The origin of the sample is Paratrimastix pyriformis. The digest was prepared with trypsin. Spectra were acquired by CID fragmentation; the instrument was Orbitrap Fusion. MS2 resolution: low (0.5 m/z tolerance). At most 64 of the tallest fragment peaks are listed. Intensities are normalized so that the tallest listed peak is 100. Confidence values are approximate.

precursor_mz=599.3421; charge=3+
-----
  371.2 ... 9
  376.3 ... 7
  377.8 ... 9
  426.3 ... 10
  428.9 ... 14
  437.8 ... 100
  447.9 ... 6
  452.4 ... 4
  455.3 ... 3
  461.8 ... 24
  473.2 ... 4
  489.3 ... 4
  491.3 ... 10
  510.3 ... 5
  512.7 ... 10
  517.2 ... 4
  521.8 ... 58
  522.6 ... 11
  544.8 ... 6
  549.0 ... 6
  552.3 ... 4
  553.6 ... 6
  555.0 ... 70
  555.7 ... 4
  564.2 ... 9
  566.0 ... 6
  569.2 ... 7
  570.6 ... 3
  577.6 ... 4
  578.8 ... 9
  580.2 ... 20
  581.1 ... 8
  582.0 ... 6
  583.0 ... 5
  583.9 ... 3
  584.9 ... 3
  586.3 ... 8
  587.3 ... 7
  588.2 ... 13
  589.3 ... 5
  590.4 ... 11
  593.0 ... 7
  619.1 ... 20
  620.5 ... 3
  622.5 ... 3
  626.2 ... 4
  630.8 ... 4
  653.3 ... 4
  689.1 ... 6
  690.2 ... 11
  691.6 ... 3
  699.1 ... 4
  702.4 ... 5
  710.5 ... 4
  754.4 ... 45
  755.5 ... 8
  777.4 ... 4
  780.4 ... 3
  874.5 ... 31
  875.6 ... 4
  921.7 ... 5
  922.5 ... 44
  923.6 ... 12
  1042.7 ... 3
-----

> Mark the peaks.
491.3 -> y2, 690.2 -> y4, 777.4 -> y5, 874.5 -> y6, 437.8 -> y6^2, 1042.7 -> y8, 521.8 -> y8^2, 586.3 -> b3, 754.4 -> b5, 377.8 -> b5^2, 426.3 -> b6^2, 922.5 -> b7, 461.8 -> b7^2, 510.3 -> b8^2, 428.9 -> y6-H2O^2, 512.7 -> y8-H2O^2, 755.5 -> b5 isotope, 875.6 -> y6 isotope, 923.6 -> b7 isotope

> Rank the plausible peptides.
{"(tmt)-LWGPAPAPSAQK(tmt)D": 0.99}

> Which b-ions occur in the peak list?
b3, b5, b6, b7 and b8.

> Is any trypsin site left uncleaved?
Missed cleavages: 1; C-terminal to K12.

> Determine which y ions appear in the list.
y2, y4, y5, y6 and y8.